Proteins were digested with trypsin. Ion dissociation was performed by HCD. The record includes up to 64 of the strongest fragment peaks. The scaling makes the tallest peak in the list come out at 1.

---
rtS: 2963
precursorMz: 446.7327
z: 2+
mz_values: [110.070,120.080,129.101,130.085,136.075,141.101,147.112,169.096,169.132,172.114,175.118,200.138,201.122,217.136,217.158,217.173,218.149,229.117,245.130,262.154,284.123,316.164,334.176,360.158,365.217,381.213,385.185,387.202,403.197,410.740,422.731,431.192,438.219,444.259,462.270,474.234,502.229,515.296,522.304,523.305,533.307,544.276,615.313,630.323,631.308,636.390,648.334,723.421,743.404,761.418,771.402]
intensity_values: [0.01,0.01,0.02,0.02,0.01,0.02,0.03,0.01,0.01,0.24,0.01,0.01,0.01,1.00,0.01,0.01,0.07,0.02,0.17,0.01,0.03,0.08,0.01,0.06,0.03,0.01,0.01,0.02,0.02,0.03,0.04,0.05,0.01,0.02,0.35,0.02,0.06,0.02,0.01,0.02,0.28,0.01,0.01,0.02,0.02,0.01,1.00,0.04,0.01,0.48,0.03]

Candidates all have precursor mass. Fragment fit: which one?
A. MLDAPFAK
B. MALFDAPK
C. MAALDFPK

Candidate A, MLDAPFAK.

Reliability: 0.99
Identified fragments: 147.112 is y1, 218.149 is y2, 365.217 is y3, 462.270 is y4, 533.307 is y5, 648.334 is y6, 761.418 is y7, 381.213 is y7(2+), 245.130 is b2, 360.158 is b3, 431.192 is b4, 129.101 is y1-18, 130.085 is y1-17, 200.138 is y2-18, 201.122 is y2-17, 444.259 is y4-18, 630.323 is y6-18, 631.308 is y6-17, 743.404 is y7-18, 217.136 is a2, 403.197 is a4, 438.219 is prec-17(2+), 141.101 is int AP-28, 169.096 is int AP, 229.117 is int LD, 284.123 is int DAP, 316.164 is int APF, 387.202 is int APFA, 120.080 is imm(F)